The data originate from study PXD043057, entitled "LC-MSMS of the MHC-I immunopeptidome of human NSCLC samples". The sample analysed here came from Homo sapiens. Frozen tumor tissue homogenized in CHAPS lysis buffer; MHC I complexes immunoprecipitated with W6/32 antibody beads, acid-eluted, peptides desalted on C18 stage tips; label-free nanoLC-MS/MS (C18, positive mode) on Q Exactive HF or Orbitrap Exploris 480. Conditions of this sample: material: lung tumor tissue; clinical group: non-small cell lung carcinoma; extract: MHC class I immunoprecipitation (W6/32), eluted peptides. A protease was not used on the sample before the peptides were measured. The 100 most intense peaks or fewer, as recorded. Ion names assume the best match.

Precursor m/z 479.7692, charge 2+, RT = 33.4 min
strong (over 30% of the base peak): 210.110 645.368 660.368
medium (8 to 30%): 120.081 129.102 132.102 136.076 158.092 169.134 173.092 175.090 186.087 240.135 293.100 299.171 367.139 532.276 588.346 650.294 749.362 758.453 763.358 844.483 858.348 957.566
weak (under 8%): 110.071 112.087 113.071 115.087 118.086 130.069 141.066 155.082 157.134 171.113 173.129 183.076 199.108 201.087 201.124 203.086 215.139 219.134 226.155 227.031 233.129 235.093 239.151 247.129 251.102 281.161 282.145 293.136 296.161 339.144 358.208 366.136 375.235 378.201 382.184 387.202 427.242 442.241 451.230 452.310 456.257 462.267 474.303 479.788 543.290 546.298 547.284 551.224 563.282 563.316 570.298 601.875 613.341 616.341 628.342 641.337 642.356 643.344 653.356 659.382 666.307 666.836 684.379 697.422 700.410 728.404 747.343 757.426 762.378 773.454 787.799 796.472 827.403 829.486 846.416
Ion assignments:
  112.087 immonium R-NH3
  132.102 y1
  158.092 a2
  186.087 b2
  201.124 y2-H2O
  219.134 y2
  281.161 b3-H2O
  282.145 b3-NH3
  299.171 b3
  358.208 y3-NH3
  375.235 y3
  442.241 internal PTSR
  462.267 y4
  563.316 y5
  642.356 y6-H2O
  643.344 y6-NH3
  660.368 y6
  773.454 y7
  844.483 y8
Sequence: NAIPTSRSL
Match confidence: 99%
Mods: none
Mass error: -0.5 ppm
Explained intensity: 31%
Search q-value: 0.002
From protein: Matrix-remodeling-associated protein 5 (MXRA5, Q9NR99)
Position in protein: 1350-1358